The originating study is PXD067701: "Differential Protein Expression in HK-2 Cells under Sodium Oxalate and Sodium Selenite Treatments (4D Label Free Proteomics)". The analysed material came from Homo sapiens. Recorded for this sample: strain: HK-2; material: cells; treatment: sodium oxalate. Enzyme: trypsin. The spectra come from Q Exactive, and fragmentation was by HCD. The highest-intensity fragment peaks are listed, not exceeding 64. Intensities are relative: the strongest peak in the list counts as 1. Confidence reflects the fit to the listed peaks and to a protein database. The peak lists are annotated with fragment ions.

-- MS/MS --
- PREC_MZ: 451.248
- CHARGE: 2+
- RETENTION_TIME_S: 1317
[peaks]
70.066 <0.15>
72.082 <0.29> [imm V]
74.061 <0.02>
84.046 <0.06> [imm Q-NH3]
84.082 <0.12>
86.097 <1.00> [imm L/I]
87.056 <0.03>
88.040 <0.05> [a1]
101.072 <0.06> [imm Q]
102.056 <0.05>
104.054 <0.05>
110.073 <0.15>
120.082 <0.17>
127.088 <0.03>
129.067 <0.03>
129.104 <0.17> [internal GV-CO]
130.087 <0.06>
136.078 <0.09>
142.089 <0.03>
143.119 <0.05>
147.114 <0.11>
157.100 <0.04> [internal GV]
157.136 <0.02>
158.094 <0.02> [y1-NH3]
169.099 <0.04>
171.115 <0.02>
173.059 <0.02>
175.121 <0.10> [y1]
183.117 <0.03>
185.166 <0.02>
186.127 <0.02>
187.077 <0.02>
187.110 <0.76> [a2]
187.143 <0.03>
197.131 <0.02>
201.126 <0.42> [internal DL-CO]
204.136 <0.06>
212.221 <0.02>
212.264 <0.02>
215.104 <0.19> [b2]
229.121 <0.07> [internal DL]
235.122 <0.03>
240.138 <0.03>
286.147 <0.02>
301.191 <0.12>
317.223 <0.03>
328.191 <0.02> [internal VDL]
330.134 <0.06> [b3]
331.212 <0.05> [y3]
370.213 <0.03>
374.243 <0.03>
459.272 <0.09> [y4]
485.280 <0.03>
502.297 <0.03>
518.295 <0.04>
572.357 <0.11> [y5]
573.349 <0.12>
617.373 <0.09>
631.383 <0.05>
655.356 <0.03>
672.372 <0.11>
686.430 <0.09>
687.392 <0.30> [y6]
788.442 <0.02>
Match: DVDLQGVR
Confidence: very likely, 95%
Modified residues: none | Share of listed intensity explained: 62% | Cleavages seen: 5 of 7 | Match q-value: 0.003 | From protein: Guanylate kinase (GUK1, Q16774) | Location: 101-108 | Species: Homo sapiens | Specificity: one end was not made by the enzyme